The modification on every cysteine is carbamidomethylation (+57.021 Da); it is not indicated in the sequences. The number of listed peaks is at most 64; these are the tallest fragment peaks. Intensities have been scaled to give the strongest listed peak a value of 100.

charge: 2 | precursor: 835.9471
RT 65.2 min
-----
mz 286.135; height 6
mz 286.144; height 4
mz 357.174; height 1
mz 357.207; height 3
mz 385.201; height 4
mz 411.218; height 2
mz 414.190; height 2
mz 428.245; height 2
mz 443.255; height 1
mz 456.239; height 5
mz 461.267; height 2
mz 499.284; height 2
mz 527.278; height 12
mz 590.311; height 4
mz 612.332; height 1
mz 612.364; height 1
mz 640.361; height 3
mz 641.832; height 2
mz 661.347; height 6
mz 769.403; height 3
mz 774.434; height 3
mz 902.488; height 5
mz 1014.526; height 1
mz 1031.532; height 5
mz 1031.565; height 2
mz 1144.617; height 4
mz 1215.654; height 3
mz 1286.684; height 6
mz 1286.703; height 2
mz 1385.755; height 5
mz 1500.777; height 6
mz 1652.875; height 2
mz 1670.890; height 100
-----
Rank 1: GIDVAALEQLAEDAKK
Confidence in the match: very high, 99%
Chemical formula: C72H123N19O26 | Calculated mass: 1669.8887 Da | Mass error: -5.4 ppm | Explained intensity: 88% | Bonds covered: 11 of 15 | Order taken from the database: G1-I2, D13-K16
What each peak is:
286.135: b3
357.174: internal DVAA
385.201: b4
428.245: a5
443.255: y4-H2O
456.239: b5
461.267: y4
499.284: a6
527.278: b6
590.311: y5
612.364: a7
640.361: b7
661.347: y6
769.403: b8
774.434: y7
902.488: y8
1031.532: y9
1144.617: y10
1215.654: y11
1286.703: y12
1385.755: y13
1500.777: y14
1670.890: prec

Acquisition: Proteolysis: trypsin.